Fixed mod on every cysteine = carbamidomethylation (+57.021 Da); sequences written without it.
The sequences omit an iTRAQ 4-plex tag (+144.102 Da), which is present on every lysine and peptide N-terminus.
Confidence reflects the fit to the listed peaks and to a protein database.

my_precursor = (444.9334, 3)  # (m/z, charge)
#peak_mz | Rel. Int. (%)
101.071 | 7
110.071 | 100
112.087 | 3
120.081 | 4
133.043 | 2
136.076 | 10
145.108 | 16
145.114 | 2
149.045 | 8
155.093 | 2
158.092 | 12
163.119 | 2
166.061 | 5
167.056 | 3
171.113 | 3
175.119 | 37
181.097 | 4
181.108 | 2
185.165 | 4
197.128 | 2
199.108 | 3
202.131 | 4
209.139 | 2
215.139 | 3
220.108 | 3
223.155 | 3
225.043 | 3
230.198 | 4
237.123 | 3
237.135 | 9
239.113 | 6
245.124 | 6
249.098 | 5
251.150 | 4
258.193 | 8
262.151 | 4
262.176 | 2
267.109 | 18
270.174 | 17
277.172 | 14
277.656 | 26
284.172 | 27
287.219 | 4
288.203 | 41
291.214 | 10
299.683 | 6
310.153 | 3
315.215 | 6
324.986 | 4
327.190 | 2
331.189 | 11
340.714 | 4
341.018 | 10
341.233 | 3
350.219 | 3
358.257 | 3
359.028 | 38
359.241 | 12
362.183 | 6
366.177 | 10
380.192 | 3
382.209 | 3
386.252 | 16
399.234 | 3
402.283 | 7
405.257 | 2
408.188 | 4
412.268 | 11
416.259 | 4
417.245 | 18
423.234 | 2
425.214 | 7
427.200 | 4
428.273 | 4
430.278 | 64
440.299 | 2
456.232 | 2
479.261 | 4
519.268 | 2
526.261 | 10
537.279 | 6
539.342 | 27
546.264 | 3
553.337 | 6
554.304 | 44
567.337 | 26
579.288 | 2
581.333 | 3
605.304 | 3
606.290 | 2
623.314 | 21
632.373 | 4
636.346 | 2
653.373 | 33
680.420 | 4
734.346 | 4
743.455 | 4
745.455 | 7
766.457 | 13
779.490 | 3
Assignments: y1 175.119, y2 288.203, y3 417.245, y4 554.304, y4 2+ 277.656, y5 653.373, y5 2+ 327.190, y6 766.457, b1 258.193, b2 359.241, b3 430.278, b4 567.337, b4 2+ 284.172, b5 680.420, b5 2+ 340.714, b6 779.490, y1-NH3 158.092, y3-H2O 399.234, y4-NH3 537.279, y5-NH3 636.346, b2-H2O 341.233, b3-H2O 412.268, a1 230.198, a3 402.283, a4 539.342, internal-VH-CO 209.139, internal-HL-CO 223.155, internal-VH 237.135, internal-HE-CO 239.113, internal-HE-H2O 249.098, internal-HL 251.150, internal-HE 267.109, internal-TAH 310.153, internal-HLV 350.219, internal-HEL-H2O 362.183, internal-VHE 366.177, internal-HEL 380.192, internal-TAHL 423.234, internal-LVHE 479.261, imm(H) 110.071, imm(R-NH3) 112.087, cleaved tag 145.108
Peptide: ITAHLVHELR (confidence 0.99)
Modifications: only the fixed ones
Intensity explained: 65%
Source protein: 3-ketoacyl-CoA thiolase, mitochondrial (Acaa2, Q8BWT1)
Residues: 361-370
Species: Mus musculus
Precursor neutral mass: 1331.778 Da

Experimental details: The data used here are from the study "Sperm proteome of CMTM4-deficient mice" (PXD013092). Organism of origin: Mus musculus. The sample: material: sperm; itraq mix: Cmtm4 knockout and wild type. Protease: trypsin. Data were collected on Q Exactive.